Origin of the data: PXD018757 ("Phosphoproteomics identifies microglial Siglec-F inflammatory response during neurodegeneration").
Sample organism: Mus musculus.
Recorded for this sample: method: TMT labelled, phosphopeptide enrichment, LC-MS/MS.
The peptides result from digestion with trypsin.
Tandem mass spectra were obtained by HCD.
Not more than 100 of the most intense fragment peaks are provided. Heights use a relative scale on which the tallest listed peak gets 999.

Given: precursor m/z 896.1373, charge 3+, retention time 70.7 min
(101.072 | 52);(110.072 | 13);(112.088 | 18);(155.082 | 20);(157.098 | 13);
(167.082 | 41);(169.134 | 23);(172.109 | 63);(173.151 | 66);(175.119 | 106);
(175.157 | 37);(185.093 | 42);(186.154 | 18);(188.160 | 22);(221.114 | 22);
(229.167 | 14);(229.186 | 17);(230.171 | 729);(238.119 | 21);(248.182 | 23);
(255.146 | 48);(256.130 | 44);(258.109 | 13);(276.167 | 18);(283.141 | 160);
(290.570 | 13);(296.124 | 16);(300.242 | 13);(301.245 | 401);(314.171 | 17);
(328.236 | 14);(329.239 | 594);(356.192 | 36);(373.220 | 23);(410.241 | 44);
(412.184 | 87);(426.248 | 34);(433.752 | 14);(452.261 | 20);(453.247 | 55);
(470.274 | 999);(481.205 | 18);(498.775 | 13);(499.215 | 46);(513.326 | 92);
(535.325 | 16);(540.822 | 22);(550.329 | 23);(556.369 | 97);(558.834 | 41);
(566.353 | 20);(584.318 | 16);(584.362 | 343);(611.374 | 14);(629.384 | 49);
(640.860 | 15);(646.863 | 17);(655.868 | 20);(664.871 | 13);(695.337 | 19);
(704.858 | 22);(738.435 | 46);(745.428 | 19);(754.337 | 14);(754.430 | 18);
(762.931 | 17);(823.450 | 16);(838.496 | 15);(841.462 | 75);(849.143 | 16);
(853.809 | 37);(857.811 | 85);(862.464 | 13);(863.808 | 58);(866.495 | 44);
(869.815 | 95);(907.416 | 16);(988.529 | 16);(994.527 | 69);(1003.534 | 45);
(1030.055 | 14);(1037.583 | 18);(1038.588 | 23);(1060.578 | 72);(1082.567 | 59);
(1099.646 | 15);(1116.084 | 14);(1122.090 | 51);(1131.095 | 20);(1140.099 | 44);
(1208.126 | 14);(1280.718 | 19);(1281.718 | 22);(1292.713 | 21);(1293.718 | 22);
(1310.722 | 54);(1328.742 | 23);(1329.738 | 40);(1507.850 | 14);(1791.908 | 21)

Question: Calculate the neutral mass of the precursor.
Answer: (m/z − 1.00728) × 3 = 2685.390 Da.

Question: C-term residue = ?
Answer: Arginine, i.e. R.

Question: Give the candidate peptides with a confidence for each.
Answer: [TMT6plex]-VPSAPGQES[Phospho]PVPDTK[TMT6plex]STPPTR
Certainty: strong, 90%
Also possible: [TMT6plex]-VPSAPGQESPVPDTK[TMT6plex]ST[Phospho]PPTR - very weak, 5%

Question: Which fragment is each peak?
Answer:
imm. Q 101.07
imm. R-17 112.09
int. PG 155.08
int. PS-28 157.10
int. PS-18 167.08
y1 175.12
int. PS 185.09
whole tag 230.17
int. PSA-18 238.12
int. PSA 256.13
int. QE 258.11
y2 276.17
int. PGQ 283.14
a1 301.25
b1 329.24
y3-17 356.19
y3 373.22
int. PGQE 412.18
y4-18 452.26
y4-17 453.25
y4 470.27
b3 513.33
a4 556.37
y8^2+ 558.83
b4-18 566.35
b4 584.36
y10-18^2+ 655.87
y10^2+ 664.87
b6 738.44
y12^2+ 762.93
a7 838.50
b7 866.50
y10-18 1310.72
y10 1328.74